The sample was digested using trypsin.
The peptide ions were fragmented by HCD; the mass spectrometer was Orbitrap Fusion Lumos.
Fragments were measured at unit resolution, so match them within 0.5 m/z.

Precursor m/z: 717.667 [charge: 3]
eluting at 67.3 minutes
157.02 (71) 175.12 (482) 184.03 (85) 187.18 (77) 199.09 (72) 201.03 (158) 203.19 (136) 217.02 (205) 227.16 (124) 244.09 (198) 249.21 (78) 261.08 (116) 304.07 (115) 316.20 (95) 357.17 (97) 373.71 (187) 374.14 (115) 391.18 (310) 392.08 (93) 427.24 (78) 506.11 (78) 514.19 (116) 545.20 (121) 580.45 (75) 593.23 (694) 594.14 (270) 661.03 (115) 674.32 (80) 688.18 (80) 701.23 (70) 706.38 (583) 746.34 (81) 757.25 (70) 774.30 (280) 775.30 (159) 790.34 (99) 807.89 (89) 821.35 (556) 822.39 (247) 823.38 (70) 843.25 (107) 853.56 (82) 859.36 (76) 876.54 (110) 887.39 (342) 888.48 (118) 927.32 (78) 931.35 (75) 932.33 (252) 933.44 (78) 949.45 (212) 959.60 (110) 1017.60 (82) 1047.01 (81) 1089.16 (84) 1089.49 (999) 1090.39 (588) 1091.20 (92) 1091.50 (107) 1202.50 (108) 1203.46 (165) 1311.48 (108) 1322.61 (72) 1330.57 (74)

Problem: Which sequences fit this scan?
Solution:
1) MEERDLLSDLQDISDSER - 99%

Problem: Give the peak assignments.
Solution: 1089.49 -> b9 | 593.23 -> y5 | 1090.39 -> b9 isotope | 706.38 -> y6 | 821.35 -> y7 | 175.12 -> y1 | 887.39 -> b7 | 391.18 -> y3 | 774.30 -> b6 | 594.14 -> y5 isotope | 932.33 -> y8-NH3 | 822.39 -> y7 isotope | 949.45 -> y8 | 775.30 -> b6 isotope | 545.20 -> b9²⁺ | 888.48 -> b7 isotope | 261.08 -> b2 | 304.07 -> y2 | 374.14 -> y3-NH3 | 1202.50 -> b10 | 392.08 -> y3 isotope | 746.34 -> a6 or y13²⁺ | 674.32 -> y17³⁺ | 933.44 -> y8-NH3 isotope | 506.11 -> y4 | 859.36 -> a7 | 931.35 -> y8-H2O | 580.45 -> y10-H2O²⁺ | 1330.57 -> b11 | 157.02 -> y1-H2O | 757.25 -> b6-NH3